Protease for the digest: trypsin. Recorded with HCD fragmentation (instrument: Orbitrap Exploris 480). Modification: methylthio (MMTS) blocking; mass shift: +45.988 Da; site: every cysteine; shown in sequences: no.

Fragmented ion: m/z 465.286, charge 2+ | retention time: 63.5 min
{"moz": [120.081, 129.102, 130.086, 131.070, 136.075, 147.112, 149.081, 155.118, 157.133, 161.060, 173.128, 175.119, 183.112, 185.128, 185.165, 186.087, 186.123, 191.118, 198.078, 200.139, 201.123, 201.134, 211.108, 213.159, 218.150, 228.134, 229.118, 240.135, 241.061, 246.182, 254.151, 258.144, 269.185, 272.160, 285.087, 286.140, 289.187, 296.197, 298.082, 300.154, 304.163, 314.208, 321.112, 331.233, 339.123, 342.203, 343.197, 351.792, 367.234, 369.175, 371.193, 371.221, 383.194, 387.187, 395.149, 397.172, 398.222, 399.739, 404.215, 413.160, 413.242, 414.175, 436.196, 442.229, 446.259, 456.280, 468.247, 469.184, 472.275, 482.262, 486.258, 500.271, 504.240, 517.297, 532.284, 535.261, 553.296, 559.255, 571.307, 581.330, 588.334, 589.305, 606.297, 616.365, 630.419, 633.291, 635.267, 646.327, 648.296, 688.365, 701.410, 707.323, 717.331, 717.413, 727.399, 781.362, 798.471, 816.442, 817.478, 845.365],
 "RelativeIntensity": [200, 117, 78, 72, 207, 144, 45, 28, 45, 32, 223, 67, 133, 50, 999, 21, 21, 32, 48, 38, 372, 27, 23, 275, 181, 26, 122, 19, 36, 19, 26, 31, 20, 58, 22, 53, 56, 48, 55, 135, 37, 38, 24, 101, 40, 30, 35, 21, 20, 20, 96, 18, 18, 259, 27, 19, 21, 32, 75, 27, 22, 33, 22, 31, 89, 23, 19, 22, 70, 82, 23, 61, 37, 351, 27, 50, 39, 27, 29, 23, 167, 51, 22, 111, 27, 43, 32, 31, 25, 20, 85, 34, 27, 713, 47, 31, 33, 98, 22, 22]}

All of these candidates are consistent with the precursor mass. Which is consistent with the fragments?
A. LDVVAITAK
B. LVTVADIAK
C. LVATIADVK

Candidate B.

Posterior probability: 0.99
Matched peaks: 129.102 y1-H2O, 130.086 y1-NH3, 147.112 y1, 157.133 int IA-CO, 185.128 int IA, 185.165 a2, 200.139 y2-H2O, 201.123 y2-NH3, 213.159 b2, 218.150 y2, 229.118 int DI, 254.151 int TVA-H2O, 272.160 int TVA, 286.140 int VAD, 296.197 b3-H2O, 300.154 int ADI, 314.208 b3, 331.233 y3, 371.193 int ADIA, 387.187 int TVAD, 399.739 y8-H2O^2+, 446.259 y4, 456.280 prec-H2O^2+, 500.271 y5-NH3, 517.297 y5, 581.330 b6-H2O, 616.365 y6, 717.413 y7, 798.471 y8-H2O